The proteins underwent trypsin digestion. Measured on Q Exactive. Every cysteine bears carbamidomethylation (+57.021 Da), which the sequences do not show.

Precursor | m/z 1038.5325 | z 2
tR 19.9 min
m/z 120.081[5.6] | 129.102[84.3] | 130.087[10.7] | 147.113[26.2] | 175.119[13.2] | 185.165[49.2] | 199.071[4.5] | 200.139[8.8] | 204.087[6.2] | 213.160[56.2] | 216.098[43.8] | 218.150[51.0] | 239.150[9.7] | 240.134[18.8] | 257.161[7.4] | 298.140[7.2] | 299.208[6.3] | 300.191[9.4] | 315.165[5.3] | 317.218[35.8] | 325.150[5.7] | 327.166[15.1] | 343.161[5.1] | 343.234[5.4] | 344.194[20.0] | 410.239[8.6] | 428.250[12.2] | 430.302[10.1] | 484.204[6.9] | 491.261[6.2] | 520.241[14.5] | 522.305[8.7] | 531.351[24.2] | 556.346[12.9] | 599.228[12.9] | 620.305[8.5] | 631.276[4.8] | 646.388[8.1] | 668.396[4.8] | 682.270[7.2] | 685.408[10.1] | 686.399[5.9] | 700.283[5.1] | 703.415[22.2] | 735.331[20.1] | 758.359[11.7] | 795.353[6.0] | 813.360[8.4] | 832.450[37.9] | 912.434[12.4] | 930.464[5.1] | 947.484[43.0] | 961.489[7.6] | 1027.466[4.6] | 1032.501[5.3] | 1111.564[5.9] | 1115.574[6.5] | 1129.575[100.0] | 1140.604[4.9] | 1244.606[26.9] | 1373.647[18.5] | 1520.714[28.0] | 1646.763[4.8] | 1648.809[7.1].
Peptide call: unknown
Neutral mass: 2075.050 Da